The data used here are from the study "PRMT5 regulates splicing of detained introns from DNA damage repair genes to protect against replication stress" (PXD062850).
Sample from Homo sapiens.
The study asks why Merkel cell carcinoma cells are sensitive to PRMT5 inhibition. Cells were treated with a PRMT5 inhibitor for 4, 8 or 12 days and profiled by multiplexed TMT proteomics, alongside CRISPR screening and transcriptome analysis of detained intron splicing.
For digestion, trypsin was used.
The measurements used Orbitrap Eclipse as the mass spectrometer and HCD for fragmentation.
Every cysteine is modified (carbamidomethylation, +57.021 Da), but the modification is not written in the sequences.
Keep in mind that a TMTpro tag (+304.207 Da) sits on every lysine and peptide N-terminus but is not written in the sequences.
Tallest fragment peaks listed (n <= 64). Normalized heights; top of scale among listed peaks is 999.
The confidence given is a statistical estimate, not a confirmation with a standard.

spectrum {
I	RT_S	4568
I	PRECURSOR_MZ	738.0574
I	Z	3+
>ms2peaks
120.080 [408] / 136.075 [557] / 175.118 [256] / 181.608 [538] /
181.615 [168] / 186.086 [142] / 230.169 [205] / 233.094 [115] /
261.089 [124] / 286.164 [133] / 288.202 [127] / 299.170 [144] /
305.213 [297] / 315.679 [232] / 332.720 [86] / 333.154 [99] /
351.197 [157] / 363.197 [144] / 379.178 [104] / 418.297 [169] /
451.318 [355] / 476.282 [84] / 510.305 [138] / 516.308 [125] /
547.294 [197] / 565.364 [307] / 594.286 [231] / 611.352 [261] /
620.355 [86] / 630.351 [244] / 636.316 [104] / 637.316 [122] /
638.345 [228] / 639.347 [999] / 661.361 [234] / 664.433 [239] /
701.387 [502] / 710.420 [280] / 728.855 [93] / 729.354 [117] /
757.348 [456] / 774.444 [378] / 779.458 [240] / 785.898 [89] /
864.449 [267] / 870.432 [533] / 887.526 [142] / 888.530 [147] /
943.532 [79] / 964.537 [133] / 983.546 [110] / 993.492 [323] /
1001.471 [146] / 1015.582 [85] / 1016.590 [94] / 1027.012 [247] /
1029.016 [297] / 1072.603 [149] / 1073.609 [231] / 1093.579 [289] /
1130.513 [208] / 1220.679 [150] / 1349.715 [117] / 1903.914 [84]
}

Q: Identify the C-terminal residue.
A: The residue is arginine (R).

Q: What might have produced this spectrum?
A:
* PNNAYEFGQIINALSTR, probability 99%

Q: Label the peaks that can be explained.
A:
Imm-Y: 136.075
b(4): 701.387
Imm-F: 120.080
y(7): 774.444
b(6): 993.492
whole tag: 305.213
b(5): 864.449
y(1): 175.118
b(3): 630.351
y(6): 661.361
y(10): 1072.603
y(8) M+1: 888.530
y(3): 363.197
internal GQI: 299.170
y(8): 887.526
b(2): 516.308
internal FGQ: 333.154
y(9) M+1: 1016.590
y(9): 1015.582
y(4): 476.282